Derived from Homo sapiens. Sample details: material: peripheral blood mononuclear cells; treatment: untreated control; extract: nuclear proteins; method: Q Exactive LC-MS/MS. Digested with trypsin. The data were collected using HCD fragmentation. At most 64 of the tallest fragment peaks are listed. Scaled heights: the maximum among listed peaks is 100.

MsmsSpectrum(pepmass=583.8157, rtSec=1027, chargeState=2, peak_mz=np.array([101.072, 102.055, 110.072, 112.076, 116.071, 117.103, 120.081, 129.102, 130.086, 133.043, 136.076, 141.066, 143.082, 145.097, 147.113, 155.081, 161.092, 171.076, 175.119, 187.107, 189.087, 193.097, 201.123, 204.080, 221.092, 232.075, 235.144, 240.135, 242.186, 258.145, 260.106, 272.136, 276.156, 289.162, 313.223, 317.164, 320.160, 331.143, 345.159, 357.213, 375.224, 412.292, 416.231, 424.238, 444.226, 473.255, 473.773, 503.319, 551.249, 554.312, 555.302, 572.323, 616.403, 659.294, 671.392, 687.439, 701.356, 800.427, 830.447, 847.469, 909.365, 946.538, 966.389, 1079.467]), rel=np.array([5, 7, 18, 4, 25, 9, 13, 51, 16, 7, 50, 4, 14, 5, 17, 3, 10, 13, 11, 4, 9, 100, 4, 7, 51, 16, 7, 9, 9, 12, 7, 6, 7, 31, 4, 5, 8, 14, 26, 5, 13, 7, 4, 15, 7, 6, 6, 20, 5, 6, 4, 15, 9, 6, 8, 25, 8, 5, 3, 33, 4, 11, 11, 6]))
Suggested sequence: GYVC[Carbamidomethyl]AIKVEK, probability 99%
Mods: carbamidomethylation on C4 | Elemental formula: C52H87N13O15S | Calculated mass: 1165.6165 Da | Precursor error: +0.3 ppm | Bond coverage: 9 of 9 | Protein match: Schlafen family member 5 (SLFN5, Q08AF3) | Species: Homo sapiens | Measured neutral mass: 1165.617 Da | Residues the ladder does not order: none
Assignments:
147.113 y1
276.156 y2
375.224 y3
503.319 y4
616.403 y5
687.439 y6
847.469 y7
424.238 y7++
946.538 y8
473.773 y8++
555.302 y9++
221.092 b2
320.160 b3
129.102 y1-H2O
130.086 y1-NH3
258.145 y2-H2O
357.213 y3-H2O
830.447 y7-NH3
193.097 a2
204.080 internal C[Carbamidomethyl]A-CO
232.075 internal C[Carbamidomethyl]A
242.186 internal IK
260.106 internal VC[Carbamidomethyl]
313.223 internal AIK
331.143 internal VC[Carbamidomethyl]A
345.159 internal C[Carbamidomethyl]AI
412.292 internal AIKV
444.226 internal VC[Carbamidomethyl]AI
473.255 internal C[Carbamidomethyl]AIK
102.055 imm E
133.043 imm C(cam)
136.076 imm Y